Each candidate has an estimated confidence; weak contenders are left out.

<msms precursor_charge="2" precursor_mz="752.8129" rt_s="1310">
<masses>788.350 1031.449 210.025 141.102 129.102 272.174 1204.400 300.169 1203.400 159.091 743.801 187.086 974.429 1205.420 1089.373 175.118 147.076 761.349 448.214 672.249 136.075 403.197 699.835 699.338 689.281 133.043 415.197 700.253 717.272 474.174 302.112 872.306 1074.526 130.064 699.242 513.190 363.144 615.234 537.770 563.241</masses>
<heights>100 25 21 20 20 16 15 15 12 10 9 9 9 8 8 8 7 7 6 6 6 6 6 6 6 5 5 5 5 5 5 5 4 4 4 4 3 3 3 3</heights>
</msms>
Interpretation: CGAGGQGWPQDASDR
Estimated confidence: 90%
Other possibilities: n/a
Mass error: -3.2 ppm; Share of listed intensity explained: 47%; Backbone bonds with an ion: 6 of 14; Measured neutral mass: 1503.611 Da; Stretches of unproven order: C1-Q6, P9-Q10, A12-D14
Assignments: [(133.043, "a2"), (159.091, "immonium W"), (175.118, "y1"), (448.214, "y4"), (474.174, "b6"), (513.190, "b7-H2O"), (563.241, "y5"), (689.281, "a8"), (700.253, "b8-NH3"), (717.272, "b8"), (743.801, "precursor-H2O^2"), (788.350, "y7"), (974.429, "y8"), (1031.449, "y9")]

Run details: Fragmentation was done with HCD.